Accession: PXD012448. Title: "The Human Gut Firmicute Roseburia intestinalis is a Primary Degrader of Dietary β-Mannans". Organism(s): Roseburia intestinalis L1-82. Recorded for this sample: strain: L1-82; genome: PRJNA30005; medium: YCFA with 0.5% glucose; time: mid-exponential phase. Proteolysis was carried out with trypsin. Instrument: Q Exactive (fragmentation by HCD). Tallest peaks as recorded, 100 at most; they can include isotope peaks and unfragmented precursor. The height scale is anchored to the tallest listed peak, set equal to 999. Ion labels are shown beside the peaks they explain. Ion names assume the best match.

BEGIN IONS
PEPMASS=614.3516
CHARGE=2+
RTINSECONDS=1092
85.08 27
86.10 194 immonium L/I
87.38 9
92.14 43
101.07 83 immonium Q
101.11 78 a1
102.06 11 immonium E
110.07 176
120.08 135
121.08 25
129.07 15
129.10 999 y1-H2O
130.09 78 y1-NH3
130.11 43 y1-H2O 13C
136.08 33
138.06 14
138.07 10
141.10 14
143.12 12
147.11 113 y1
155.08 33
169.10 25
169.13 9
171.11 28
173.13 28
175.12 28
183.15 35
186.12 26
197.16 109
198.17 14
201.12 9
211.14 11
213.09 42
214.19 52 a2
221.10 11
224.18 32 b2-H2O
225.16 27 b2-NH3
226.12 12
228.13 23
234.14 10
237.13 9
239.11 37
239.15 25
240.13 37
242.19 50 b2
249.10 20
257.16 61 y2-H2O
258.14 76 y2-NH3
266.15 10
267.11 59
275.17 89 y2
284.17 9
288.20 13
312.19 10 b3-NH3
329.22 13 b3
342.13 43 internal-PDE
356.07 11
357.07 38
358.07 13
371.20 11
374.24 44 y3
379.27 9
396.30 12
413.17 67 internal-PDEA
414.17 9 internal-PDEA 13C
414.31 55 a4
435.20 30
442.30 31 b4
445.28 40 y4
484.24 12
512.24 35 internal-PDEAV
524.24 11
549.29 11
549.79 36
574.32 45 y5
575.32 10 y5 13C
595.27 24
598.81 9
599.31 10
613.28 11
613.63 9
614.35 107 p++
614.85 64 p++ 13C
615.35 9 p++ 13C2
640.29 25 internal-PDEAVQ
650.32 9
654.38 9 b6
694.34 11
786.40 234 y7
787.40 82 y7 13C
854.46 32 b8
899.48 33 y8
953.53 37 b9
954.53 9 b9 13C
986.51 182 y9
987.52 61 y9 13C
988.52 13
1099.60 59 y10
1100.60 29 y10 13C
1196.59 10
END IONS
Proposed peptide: KISLPDEAVQK
Reliability: 99%
Bonds covered: 9 of 10
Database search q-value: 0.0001
Protein match: Acyl-ACP thioesterase (RIL182_00605, C7G5B5)
Residues: 144-154
Measured neutral mass: 1226.689 Da
Order taken from the database: P5-D6